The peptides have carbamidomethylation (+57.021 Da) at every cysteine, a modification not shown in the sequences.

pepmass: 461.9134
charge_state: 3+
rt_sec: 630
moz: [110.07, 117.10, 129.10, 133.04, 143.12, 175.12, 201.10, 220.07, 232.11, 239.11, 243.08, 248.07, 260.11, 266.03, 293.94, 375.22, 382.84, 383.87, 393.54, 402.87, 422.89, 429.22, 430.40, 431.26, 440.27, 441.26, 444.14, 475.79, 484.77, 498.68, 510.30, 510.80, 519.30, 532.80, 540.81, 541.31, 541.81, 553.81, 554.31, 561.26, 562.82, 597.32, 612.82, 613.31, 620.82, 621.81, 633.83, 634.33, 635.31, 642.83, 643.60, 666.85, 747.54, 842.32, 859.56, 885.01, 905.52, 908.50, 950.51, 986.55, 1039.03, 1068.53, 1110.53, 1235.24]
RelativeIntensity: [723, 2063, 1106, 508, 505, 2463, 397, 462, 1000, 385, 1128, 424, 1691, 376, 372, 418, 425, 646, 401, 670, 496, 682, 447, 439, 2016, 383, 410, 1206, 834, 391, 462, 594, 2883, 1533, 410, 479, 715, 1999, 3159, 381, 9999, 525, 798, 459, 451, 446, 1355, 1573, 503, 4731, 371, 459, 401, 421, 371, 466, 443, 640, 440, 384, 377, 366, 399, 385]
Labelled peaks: {"y1": 175.12, "y7++": 440.27, "y8++": 475.79, "y9++": 519.30, "y10++": 562.82, "y11++": 642.83, "b2": 260.11, "y7-H2O++": 431.26, "y9-H2O++": 510.30, "y10-H2O++": 553.81, "y10-NH3++": 554.31, "y11-H2O++": 633.83, "a2": 232.11, "internal CS-CO": 220.07, "internal CS": 248.07, "immonium C(cam)": 133.04, "y9-H2O++ isotope": 510.80, "y11-H2O++ isotope": 634.33}
Hits:
  VCSSAPPRPTRR: 99%
Mods: only the fixed ones; Formula: C56H98N22O17S; Calculated monoisotopic mass: 1382.7201 Da; Explained intensity: 59%; Precursor neutral mass: 1382.718 Da; Order taken from the database: P6-R11

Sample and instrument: The sample: run type: standard. Precursors were fragmented using HCD. Source: synthetic peptides.